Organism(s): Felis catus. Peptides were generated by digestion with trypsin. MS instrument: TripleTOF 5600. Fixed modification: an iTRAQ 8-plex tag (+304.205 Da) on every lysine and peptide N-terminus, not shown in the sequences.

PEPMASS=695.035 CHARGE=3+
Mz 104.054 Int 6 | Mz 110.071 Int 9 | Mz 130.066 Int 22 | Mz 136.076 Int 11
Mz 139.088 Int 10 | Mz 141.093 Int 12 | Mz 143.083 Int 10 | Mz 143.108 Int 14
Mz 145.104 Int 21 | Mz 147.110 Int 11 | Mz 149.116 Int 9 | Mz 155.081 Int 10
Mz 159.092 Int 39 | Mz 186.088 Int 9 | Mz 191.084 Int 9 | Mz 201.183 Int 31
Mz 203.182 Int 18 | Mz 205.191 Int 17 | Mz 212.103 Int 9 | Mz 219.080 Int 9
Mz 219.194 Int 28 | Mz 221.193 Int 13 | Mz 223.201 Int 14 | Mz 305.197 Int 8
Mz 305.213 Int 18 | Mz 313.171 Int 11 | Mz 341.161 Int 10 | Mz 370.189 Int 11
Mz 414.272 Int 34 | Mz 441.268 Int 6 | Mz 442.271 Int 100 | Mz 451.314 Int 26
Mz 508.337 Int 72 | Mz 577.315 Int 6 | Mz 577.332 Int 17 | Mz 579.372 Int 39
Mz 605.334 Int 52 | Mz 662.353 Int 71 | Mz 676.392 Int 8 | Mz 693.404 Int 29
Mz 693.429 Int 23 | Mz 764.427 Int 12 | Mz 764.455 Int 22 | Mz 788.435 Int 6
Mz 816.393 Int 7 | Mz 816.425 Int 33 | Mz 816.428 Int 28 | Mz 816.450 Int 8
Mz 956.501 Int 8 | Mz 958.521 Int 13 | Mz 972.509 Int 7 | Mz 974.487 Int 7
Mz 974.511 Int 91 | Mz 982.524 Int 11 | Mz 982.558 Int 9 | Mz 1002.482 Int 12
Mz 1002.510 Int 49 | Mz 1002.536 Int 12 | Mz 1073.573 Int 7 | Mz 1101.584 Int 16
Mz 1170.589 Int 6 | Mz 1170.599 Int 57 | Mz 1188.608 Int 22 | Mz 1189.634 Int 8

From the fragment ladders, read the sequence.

Precursor (3+) at m/z 695.035: neutral mass 2082.083 Da.

In the y series, reading runs from the C-terminus and begins at water plus a proton (19.018):
y1 451.314: +432.296 = K(+304.21)
y2 508.337: +57.023 = G
y3 579.372: +71.035 = A
y4 693.429: +114.057 = N
y5 764.455: +71.026 = A
y7 982.524: +218.069 = possibly A + M(+15.99), or M + S
How far from the last y ion to MH+? 1100.57 = a gap, left open

b series read N-terminus first; origin at a proton (1.007):
b1 442.271: +441.264 = H with the terminal +304.21
b2 605.334: +163.063 = Y
b3 662.353: +57.019 = G
b5 816.428: +154.075 = possibly G + P
b6 1002.510: +186.082 = W
b7 1101.584: +99.074 = V
b8 1188.608: +87.024 = S

From b 1188.608, y 764.455 and the neutral mass: 131.03 = M

Together the steps give HYG[154.075]WVSMANAGK, with each open stretch written as its mass.

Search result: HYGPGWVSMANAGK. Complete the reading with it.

154.075: PG, 154.074 by calculation
Peptide mass: 2082.093 Da (calculated).

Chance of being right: 99%
Fragment annotation: 104.054 (M immonium), 110.071 (H immonium), 136.076 (Y immonium), 155.081 (int. GP), 159.092 (W immonium), 186.088 (int. AN), 191.084 (int. SM-CO), 212.103 (int. GPG), 219.080 (int. SM), 305.213 (whole tag), 341.161 (int. PGW), 414.272 (a1), 442.271 (b1), 451.314 (y1), 508.337 (y2), 577.332 (a2), 579.372 (y3), 605.334 (b2), 662.353 (b3), 676.392 (y4-NH3), 693.429 (y4), 764.455 (y5), 788.435 (a5), 816.428 (b5), 974.511 (a6), 982.524 (y7), 1002.510 (b6), 1101.584 (b7), 1170.599 (b8-H2O), 1188.608 (b8)